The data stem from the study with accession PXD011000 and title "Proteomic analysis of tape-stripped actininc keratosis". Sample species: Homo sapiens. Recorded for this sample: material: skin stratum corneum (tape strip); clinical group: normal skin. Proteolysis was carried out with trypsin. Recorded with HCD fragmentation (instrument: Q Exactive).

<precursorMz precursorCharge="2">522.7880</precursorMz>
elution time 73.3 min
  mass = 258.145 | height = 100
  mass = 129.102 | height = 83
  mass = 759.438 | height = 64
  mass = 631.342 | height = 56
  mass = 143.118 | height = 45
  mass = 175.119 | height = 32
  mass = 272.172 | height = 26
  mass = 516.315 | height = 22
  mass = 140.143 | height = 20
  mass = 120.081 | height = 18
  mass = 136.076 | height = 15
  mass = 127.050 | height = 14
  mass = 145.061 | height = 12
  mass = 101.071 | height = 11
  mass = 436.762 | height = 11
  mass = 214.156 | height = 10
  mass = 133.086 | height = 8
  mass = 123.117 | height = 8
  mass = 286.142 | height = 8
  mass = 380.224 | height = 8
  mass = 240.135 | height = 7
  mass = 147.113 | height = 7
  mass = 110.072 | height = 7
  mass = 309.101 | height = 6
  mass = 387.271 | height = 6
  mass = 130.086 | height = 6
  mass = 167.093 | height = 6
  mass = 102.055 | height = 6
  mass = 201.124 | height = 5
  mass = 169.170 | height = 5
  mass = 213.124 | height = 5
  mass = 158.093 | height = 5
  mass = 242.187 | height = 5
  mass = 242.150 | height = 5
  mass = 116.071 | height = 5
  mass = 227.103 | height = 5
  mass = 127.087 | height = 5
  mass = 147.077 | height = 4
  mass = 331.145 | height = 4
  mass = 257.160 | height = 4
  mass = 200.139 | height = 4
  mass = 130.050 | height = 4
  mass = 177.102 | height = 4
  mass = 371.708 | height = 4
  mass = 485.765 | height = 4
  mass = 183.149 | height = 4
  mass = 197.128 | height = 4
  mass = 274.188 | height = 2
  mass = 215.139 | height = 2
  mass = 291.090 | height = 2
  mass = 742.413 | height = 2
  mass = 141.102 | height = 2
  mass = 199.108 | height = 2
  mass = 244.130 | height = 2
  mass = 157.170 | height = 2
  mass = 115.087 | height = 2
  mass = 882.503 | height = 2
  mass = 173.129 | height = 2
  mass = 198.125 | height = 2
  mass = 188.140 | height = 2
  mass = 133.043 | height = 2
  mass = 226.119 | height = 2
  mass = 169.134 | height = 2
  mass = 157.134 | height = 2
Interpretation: [Carbamidomethyl]-DLKDEIVR
Reliability: moderate, 75%
Alternative assignments: D[Carbamidomethyl]LKDEIVR [very weak, 10%]
Protein's organism: Homo sapiens
Ions assigned for the first candidate: y1 +R 175.119 | y2 +V 274.188 | y3 +I 387.271 | y4 +E 516.315 | y5 +D 631.342 | y6 +K 759.438 | y6++ 380.224 | y7++ +L 436.762 | b2 +[Carbamidomethyl]-DL 286.142 | y1-NH3 158.093 | y2-NH3 257.160 | y6-NH3 742.413 | y6-NH3++ 371.708 | a1 145.061 | a2 258.145 | LK internal 242.187 | KD internal 244.130 | Imm-E 102.055